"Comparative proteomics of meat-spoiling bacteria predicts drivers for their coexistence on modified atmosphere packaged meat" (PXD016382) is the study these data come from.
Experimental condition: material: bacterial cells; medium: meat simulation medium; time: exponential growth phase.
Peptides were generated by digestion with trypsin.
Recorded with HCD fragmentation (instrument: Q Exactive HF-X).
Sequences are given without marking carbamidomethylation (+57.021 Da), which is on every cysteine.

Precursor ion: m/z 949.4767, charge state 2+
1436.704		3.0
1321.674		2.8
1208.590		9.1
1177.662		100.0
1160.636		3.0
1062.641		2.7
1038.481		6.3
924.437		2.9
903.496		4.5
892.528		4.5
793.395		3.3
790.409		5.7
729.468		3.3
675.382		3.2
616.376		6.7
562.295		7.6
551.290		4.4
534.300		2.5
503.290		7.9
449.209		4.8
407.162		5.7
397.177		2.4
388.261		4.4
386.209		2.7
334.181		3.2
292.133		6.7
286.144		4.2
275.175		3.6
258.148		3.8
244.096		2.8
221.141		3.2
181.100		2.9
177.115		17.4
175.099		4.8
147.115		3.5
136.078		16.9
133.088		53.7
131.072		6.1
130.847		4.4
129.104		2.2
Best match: GLYQDLGLNMNQFEQK
Posterior probability: 99%
Competing matches: nothing close
Elemental formula: C83H128N22O27S
Calculated monoisotopic mass: 1896.9040 Da
Intensity explained: 20%
Cleavages seen: 10 of 15
From protein: Chaperone protein ClpB (clpB, A0A5F0MCG8)
Residues: 47-62
Observed mass: 1896.939 Da
Order not fixed by the main ion series: G1-Y3, G7-L8, N11-Q12, F13-E14
Peak identities: 147.115 [y1], 275.175 [y2], 551.290 [y4], 793.395 [y6], 924.437 [y7], 1038.481 [y8], 1208.590 [y10], 1321.674 [y11], 1436.704 [y12], 334.181 [b3], 129.104 [y1-H2O], 258.148 [y2-NH3], 386.209 [y3-H2O], 136.078 [Imm-Y]